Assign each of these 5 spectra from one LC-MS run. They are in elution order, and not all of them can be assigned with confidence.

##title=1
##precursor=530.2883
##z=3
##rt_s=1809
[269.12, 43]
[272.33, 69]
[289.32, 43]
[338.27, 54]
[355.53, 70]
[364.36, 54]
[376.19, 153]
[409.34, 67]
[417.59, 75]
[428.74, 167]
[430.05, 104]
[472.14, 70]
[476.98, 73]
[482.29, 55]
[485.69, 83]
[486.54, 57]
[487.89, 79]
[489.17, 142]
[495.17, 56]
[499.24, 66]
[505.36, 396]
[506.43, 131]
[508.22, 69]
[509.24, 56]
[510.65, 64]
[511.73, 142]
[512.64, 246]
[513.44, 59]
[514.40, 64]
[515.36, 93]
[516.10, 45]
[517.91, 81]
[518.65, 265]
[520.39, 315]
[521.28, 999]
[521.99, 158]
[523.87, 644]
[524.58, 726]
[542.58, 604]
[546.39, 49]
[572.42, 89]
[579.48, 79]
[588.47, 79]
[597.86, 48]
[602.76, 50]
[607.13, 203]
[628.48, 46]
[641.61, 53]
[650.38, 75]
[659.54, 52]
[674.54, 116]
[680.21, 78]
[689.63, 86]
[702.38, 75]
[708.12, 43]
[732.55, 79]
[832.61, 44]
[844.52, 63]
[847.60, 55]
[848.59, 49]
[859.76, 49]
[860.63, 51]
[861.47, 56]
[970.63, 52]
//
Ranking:
* RLASISVENIESNR via the M+1 peak, 99%
Assigned peaks:
289.32  y2
364.36  b7^2
376.19  y3
428.74  b8^2
485.69  b9^2
505.36  y4
506.43  y4 isotope
515.36  y9-H2O^2
524.58  y9^2
542.58  b10^2
607.13  b11^2
628.48  b6
732.55  y6
861.47  y7
970.63  b9

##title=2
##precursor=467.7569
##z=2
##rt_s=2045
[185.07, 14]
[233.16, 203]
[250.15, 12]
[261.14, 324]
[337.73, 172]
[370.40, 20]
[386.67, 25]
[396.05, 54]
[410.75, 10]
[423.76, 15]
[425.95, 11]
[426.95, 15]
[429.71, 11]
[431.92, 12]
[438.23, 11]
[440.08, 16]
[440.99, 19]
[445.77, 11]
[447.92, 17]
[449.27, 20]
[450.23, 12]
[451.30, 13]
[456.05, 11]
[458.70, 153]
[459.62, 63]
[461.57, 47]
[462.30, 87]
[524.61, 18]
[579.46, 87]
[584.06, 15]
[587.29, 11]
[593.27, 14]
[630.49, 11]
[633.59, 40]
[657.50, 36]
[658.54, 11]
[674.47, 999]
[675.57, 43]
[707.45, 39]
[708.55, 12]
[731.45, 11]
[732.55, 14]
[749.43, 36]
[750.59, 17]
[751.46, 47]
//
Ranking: none found

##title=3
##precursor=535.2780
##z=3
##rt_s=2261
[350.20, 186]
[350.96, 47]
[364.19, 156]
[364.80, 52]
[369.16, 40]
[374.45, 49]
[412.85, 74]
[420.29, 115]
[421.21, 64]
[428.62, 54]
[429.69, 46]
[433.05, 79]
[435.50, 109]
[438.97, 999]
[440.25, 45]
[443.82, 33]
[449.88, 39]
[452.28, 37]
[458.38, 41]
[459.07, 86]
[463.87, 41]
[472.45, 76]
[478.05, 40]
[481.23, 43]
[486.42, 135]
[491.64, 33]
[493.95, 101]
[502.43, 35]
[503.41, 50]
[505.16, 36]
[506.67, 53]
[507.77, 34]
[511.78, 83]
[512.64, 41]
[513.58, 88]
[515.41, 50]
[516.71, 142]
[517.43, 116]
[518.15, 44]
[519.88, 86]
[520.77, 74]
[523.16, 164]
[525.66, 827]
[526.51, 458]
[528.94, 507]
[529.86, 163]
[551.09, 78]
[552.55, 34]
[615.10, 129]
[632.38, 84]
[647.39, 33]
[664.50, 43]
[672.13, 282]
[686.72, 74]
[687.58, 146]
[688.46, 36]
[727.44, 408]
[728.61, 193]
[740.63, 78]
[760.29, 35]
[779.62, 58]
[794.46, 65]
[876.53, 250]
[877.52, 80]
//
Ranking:
* FITHEVPFEEINK via the M+1 peak, 99%
Assigned peaks:
364.19  b6^2
438.97  y7^2
503.41  y4
528.94  precursor-H2O^3
632.38  y5
672.13  b11^2 or y11^2
727.44  b6
876.53  y7
877.52  y7 isotope

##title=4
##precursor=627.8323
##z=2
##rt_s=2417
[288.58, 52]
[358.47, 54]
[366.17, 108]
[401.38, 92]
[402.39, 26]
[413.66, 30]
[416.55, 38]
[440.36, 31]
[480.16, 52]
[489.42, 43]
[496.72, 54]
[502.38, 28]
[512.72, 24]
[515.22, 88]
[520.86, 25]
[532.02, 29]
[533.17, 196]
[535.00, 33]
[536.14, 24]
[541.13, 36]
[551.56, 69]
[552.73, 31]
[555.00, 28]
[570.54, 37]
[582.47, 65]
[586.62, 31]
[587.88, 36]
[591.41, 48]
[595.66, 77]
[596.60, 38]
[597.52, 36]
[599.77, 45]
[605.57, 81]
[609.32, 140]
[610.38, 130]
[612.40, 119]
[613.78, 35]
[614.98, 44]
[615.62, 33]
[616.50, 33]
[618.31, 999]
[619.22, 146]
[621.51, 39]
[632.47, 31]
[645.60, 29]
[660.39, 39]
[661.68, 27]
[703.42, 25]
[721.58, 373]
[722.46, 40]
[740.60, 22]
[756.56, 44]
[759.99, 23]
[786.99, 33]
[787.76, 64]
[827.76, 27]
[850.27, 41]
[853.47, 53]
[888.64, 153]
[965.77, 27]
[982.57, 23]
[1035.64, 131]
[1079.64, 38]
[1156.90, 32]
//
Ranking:
* M[+15.9949]AFTGDTLLIR via the M+1 peak, 99%
Assigned peaks:
366.17  b3
401.38  y3
402.39  y3 isotope
615.62  y5
618.31  precursor-H2O^2
853.47  b8
888.64  y8
1035.64  y9
1079.64  b10

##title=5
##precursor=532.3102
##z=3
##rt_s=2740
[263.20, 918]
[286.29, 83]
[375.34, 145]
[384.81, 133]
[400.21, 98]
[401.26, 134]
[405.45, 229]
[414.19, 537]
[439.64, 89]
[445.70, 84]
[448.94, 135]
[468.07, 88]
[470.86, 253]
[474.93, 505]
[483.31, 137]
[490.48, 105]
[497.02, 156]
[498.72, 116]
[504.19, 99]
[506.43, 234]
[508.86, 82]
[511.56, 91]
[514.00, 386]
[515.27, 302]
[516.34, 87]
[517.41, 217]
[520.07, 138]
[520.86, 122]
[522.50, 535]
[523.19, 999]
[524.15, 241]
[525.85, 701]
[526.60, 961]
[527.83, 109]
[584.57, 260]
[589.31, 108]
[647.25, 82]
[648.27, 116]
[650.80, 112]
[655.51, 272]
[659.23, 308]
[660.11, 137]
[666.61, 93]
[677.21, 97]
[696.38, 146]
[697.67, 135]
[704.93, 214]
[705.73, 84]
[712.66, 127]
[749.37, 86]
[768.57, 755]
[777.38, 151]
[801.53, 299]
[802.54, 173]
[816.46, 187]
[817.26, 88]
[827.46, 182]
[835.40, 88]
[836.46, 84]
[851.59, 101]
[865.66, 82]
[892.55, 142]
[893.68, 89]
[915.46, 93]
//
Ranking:
* AVDNVNTIIAPALVGK, 75%
Assigned peaks:
286.29  b3 or y3-NH3
384.81  y8^2
400.21  b4
414.19  b8^2
470.86  b9^2
506.43  b10^2
526.60  precursor-H2O^3
584.57  y6
655.51  y7 or y13^2
696.38  b7-H2O or b14^2
768.57  y8
827.46  b8

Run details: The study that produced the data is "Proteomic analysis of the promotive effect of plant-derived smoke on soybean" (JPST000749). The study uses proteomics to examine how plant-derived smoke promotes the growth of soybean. Protein extraction and digestion followed by LC-MS/MS on an LTQ Orbitrap. Sample details: organism: Glycine max (soybean). The peptides come from proteins digested with trypsin. Run on LTQ Orbitrap. The fragment scans are low resolution (about ±0.5 m/z).